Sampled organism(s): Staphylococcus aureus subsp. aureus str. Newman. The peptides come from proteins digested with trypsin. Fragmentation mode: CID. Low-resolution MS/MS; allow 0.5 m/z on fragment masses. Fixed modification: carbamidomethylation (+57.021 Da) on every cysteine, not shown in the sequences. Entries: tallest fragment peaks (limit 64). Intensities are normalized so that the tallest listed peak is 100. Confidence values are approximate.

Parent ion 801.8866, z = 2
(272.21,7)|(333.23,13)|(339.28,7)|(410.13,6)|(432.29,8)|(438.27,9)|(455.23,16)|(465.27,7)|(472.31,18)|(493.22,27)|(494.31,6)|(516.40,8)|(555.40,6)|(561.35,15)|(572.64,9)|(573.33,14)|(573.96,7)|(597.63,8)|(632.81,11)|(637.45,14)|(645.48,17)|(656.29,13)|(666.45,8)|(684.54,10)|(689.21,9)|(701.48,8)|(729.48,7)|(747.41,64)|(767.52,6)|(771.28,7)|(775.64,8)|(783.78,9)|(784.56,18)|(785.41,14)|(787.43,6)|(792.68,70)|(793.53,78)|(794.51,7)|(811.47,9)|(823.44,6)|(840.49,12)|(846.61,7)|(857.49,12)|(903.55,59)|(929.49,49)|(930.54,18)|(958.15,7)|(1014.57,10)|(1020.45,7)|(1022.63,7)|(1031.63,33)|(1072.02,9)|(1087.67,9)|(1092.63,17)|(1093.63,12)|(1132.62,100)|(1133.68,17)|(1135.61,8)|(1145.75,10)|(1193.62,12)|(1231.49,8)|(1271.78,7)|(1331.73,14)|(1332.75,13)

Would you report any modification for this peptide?
Yes. What should be reported: cyclisation to pyroglutamate on the N-terminus.

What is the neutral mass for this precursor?
Computed: 1601.759 Da. Method: (m/z − 1.00728) × 2.

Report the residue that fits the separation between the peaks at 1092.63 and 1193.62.
The gap amounts to 100.99; the matching residue is threonine (T) at residue mass 101.05.

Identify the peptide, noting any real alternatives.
{"[Gln->pyro-Glu]-QNLATYHFENQVR": "99%"}

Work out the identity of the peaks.
b3+ = 339.28 | b4+ = 410.13 | y7++ = 465.27 | b5-H2O+ = 493.22 | y4+ = 516.40 | y9++ = 597.63 | y5+ = 645.48 | y6+ = 792.68 | b7+ = 811.47 | y7+ = 929.49 | y7+ isotope = 930.54 | b9+ = 1087.67 | y8+ = 1092.63 | y8+ isotope = 1093.63 | y9+ = 1193.62

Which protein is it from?
tRNA 5-hydroxyuridine methyltransferase (trmR, A0A0H3K8U9), residues 93 to 105.

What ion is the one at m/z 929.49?
Peak m/z 929.49 -> y7+: the last 7 residues (HFENQVR), charge 1+.

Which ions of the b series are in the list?
b3, b4, b7 and b9.

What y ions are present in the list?
y4, y5, y6, y7, y8 and y9.